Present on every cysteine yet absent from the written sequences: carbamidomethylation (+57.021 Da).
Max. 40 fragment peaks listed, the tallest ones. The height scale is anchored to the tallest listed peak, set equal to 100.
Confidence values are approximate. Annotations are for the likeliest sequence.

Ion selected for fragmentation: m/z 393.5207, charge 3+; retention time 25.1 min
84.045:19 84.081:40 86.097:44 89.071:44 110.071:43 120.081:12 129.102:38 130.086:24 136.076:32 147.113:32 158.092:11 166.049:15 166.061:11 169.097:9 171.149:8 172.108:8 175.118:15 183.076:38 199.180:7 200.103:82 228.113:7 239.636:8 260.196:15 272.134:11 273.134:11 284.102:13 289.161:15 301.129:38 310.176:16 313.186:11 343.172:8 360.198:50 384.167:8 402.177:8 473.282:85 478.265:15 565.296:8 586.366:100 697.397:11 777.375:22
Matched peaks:
* 147.11 = y_1
* 310.18 = y_2
* 478.27 = y_4
* 239.64 = y_4++
* 565.30 = y_5
* 777.38 = y_7
* 402.18 = b_3
* 129.10 = y_1-H2O
* 130.09 = y_1-NH3
* 384.17 = b_3-H2O
* 84.08 = Imm-K-NH3
* 110.07 = Imm-H
* 136.08 = Imm-Y
ID: TYHPDSPAYK, probability 0.99
Modifications: none
Error: -0.1 ppm
Matched intensity: 30%
Protein: TRAP1 (MEDL_12079, A0A8S3QNR0)
Species: Mytilus edulis
Order not fixed by the main ion series: T1-H3, P4-D5, P7-A8

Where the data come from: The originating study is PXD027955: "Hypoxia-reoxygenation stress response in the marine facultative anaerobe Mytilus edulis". The specimen is from Mytilus edulis. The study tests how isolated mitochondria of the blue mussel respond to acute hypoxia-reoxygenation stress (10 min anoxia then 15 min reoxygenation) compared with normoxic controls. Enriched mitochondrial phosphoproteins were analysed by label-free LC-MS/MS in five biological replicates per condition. Experimental condition: material: digestive gland mitochondria; extract: phosphoprotein enrichment; treatment: normoxic control. Proteins were subjected to digestion with trypsin. Instrument | Q Exactive.